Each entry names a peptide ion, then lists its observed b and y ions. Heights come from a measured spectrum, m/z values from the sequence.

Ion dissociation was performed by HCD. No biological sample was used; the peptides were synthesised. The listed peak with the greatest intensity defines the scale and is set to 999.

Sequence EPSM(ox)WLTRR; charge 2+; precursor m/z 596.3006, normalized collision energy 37
175.119 999 (y(1))
531.779 397 (y(8)(2+))
545.352 156 (y(4))
366.219 148 (y(5)(2+))
731.431 97 (y(5))
432.268 88 (y(3))
227.103 82 (b(2))
483.253 70 (y(7)(2+))
331.220 49 (y(2))

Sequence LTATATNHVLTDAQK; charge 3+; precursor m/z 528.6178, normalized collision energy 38
147.113 999 (y(1))
675.367 729 (y(6))
215.139 610 (b(2))
346.208 578 (y(3))
562.283 437 (y(5))
774.436 372 (y(7))
275.171 283 (y(2))
911.495 275 (y(8))
685.357 262 (y(13)(2+))
456.251 247 (y(8)(2+))
461.235 241 (y(4))
649.839 231 (y(12)(2+))
1025.537 184 (y(9))
599.315 144 (y(11)(2+))
563.796 121 (y(10)(2+))
1126.585 117 (y(10))
909.479 104 (b(9))
735.881 103 (y(14)(2+))

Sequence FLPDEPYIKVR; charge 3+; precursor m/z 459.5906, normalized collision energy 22
558.806 999 (y(9)(2+))
261.160 110 (b(2))
452.766 41 (y(7)(2+))
775.482 33 (y(6))
510.280 24 (y(8)(2+))
388.245 19 (y(6)(2+))
615.348 10 (y(10)(2+))
402.282 8 (y(3))
904.525 7 (y(7))
1019.552 6 (y(8))
175.119 5 (y(1))
274.187 4 (y(2))
515.366 3 (y(4))
678.430 2 (y(5))
258.187 1 (y(4)(2+))
358.213 1 (b(3))
201.645 1 (y(3)(2+))

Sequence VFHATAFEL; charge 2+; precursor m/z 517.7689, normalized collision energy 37
132.102 999 (y(1))
384.203 813 (b(3))
627.325 430 (b(6))
455.240 343 (b(4))
556.288 251 (b(5))
774.393 144 (b(7))

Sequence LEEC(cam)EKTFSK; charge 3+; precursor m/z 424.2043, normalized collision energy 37
234.145 999 (y(2))
147.113 648 (y(1))
482.261 605 (y(4))
381.213 442 (y(3))
610.356 349 (y(5))
739.398 247 (y(6))
450.218 226 (y(7)(2+))
899.429 210 (y(7))
243.134 170 (b(2))
514.740 45 (y(8)(2+))
1028.472 22 (y(8))
372.177 17 (b(3))
579.261 14 (y(9)(2+))
305.682 12 (y(5)(2+))
890.392 10 (b(7))

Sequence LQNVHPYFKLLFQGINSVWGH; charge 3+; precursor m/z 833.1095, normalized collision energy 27
869.426 999 (y(8))
953.504 931 (y(16)(2+))
592.320 815 (b(5))
156.077 639 (y(1))
213.098 598 (y(2))
399.178 592 (y(3))
1022.034 554 (y(17)(2+))
677.388 541 (b(11)(2+))
1144.553 535 (y(10))
242.150 511 (b(2))
620.846 503 (b(10)(2+))
699.321 496 (y(6))
750.922 389 (b(12)(2+))
1128.589 366 (y(19)(2+))
814.951 327 (b(13)(2+))
999.505 327 (b(8))
997.485 322 (y(9))
455.261 286 (b(4))
356.193 265 (b(3))
1171.626 260 (b(20)(2+))
843.462 235 (b(14)(2+))
1143.115 204 (b(19)(2+))
1257.637 201 (y(11))
900.004 107 (b(15)(2+))
1050.075 105 (b(18)(2+))
1240.684 104 (b(10))
499.246 97 (y(9)(2+))
1127.600 86 (b(9))
1353.768 86 (b(11))
498.246 84 (y(4))
585.278 74 (y(5))

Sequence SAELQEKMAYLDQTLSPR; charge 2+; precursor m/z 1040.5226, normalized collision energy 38
288.119 999 (b(3))
701.394 791 (y(6))
1294.646 668 (y(11))
1163.605 597 (y(10))
159.076 517 (b(2))
1092.568 405 (y(9))
1422.741 264 (y(12))
929.505 245 (y(8))
401.203 235 (b(4))
816.421 228 (y(7))
272.172 193 (y(2))
1551.784 177 (y(13))
359.204 137 (y(3))
917.440 103 (b(8))
175.119 101 (y(1))
573.336 74 (y(5))
472.288 72 (y(4))
529.262 61 (b(5))
658.304 59 (b(6))
1679.842 45 (y(14))
988.477 43 (b(9))
711.874 22 (y(12)(2+))
1264.624 17 (b(11))
1151.540 16 (b(10))

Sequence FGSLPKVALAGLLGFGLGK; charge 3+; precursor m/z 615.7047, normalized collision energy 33
578.330 999 (y(6))
691.414 567 (y(7))
1041.609 378 (b(11))
861.519 328 (y(9))
204.134 239 (y(2))
374.240 211 (y(4))
521.308 200 (y(5))
800.466 193 (b(8))
932.556 177 (y(10))
292.129 131 (b(3))
205.097 126 (b(2))
913.551 119 (b(9))
1154.693 112 (b(12))
804.498 82 (y(8))
317.218 79 (y(3))
720.951 71 (y(15)(2+))
346.211 57 (y(7)(2+))
984.588 56 (b(10))
147.113 50 (y(1))
1116.678 48 (y(12))
1045.641 46 (y(11))
729.429 44 (b(7))
405.213 29 (b(4))
849.519 27 (y(18)(2+))
400.737 26 (b(8)(2+))
1215.746 15 (y(13))
502.266 10 (b(5))
672.424 9 (y(14)(2+))
159.113 8 (y(3)(2+))
261.158 8 (y(5)(2+))

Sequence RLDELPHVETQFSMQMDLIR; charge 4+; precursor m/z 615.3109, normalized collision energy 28
659.841 999 (b(11)(2+))
647.354 878 (y(5))
775.413 770 (y(6))
776.891 634 (b(13)(2+))
733.375 622 (b(12)(2+))
906.441 555 (b(15)(2+))
906.454 555 (y(7))
516.314 402 (y(4))
627.346 263 (b(5))
175.119 239 (y(1))
595.812 238 (b(10)(2+))
545.288 236 (b(9)(2+))
401.287 212 (y(3))
314.177 203 (b(5)(2+))
431.233 171 (b(7)(2+))
993.486 160 (y(8))
648.310 143 (b(16)(3+))
518.263 75 (b(13)(3+))
861.458 65 (b(7))
480.767 58 (b(8)(2+))
288.203 48 (y(2))
453.730 44 (y(7)(2+))

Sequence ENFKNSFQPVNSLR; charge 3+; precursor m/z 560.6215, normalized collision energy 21
685.399 999 (y(6))
343.203 398 (y(6)(2+))
498.233 149 (b(8)(2+))
489.278 88 (y(4))
867.400 86 (b(7))
813.458 78 (y(7))
995.458 68 (b(8))
718.886 58 (y(12)(2+))
588.346 38 (y(5))
407.233 33 (y(7)(2+))
434.203 30 (b(7)(2+))
244.093 27 (b(2))
645.352 22 (y(11)(2+))
546.759 21 (b(9)(2+))
720.331 20 (b(6))
375.235 17 (y(3))
596.293 7 (b(10)(2+))
775.907 7 (y(13)(2+))
288.203 6 (y(2))
753.373 4 (b(13)(2+))
391.161 4 (b(3))
175.119 2 (y(1))
294.677 2 (y(5)(2+))

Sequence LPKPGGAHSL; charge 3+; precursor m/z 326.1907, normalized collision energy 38
110.071 999 (imm(H))
356.193 417 (y(3))
638.326 410 (y(7))
541.273 178 (y(6))
219.134 122 (y(2))
132.102 109 (y(1))
484.251 61 (y(5))
319.666 46 (y(7)(2+))
427.230 42 (y(4))
766.421 11 (y(8))
211.144 7 (b(2))

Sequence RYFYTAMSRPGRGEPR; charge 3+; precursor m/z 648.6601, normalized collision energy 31
272.172 999 (y(2))
836.904 399 (b(14)(2+))
637.311 284 (b(10)(2+))
894.436 166 (y(15)(2+))
772.383 130 (b(13)(2+))
588.785 110 (b(9)(2+))
175.119 90 (y(1))
768.411 61 (y(7))
743.872 49 (b(12)(2+))
458.236 31 (y(4))
885.431 31 (b(15)(2+))
812.904 27 (y(14)(2+))
802.388 17 (b(6))
665.822 16 (b(11)(2+))
384.709 16 (y(7)(2+))
630.303 16 (b(4))
506.276 15 (y(9)(2+))
1176.562 13 (b(9))
607.315 12 (y(11)(2+))
571.796 11 (y(10)(2+))